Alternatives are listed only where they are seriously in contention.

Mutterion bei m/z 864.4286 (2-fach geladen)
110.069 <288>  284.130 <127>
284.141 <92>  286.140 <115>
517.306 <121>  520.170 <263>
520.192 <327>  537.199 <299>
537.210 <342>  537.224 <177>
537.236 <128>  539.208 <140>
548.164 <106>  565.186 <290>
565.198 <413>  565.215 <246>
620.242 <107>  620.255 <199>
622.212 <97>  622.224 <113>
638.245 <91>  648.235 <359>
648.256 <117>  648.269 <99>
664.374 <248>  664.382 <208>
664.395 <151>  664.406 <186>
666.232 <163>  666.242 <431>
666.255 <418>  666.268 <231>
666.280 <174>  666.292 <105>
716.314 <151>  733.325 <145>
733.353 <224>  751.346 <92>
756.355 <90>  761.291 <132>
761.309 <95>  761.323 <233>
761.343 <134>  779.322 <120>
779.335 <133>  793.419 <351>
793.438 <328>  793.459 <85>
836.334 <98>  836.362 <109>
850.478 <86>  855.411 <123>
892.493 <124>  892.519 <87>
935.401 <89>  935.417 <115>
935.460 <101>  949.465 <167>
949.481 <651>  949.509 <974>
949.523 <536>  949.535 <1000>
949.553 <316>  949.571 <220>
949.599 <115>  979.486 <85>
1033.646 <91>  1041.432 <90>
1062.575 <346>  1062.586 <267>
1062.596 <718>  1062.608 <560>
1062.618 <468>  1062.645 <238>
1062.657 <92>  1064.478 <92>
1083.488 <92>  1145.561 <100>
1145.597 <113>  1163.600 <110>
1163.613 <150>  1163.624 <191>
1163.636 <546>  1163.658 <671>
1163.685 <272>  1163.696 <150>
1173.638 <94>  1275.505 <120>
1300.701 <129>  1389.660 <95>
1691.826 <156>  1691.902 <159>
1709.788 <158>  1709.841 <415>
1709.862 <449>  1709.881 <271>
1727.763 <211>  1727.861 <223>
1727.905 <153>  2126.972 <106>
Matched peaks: 517.31 y5; 664.37 y6 +F; 793.42 y7 +E; 892.49 y8 +V; 949.51 y9 +G; 1062.60 y10 +I; 1163.64 y11 +T; 1300.70 y12 +H; 565.20 b5; 666.24 b6 +T; 779.34 b7 +I; 836.36 b8 +G; 935.42 b9 +V; 1064.48 b10 +E; 756.36 b14(2+); 548.16 b5-17; 648.24 b6-18; 761.32 b7-18; 537.21 a5; 638.25 a6; 751.35 a7; 855.41 precursor-18(2+); 286.14 GVE internal; 110.07 immonium H
Peptide: [Gln->pyro-Glu]-QDSNHTIGVEFGSRVV [near certain, 99%]
PTMs: cyclisation to pyroglutamate on the N-terminus | Chemical formula: C74H114N22O26 | Error: +8.8 ppm | Intensity explained: 28% | Protein: Ras-related protein Rab-4B (RAB4B, P61018) | Species: Homo sapiens | Order taken from the database: Q1-N4, G12-R14

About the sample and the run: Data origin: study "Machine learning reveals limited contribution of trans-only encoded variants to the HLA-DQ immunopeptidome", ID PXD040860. This sample is of Homo sapiens origin. Recorded for this sample: run type: fraction series; strain: IHW09060; material: HLA-homozygous B lymphoblastoid cells; medium: RPMI with 15% fetal bovine serum and sodium pyruvate; extract: HLA-DQ-bound peptides (SPVL3 antibody affinity eluate); fraction: RP-HPLC fraction 21. Data were acquired on peptides that had not been treated with a protease. Instrument | TripleTOF 5600.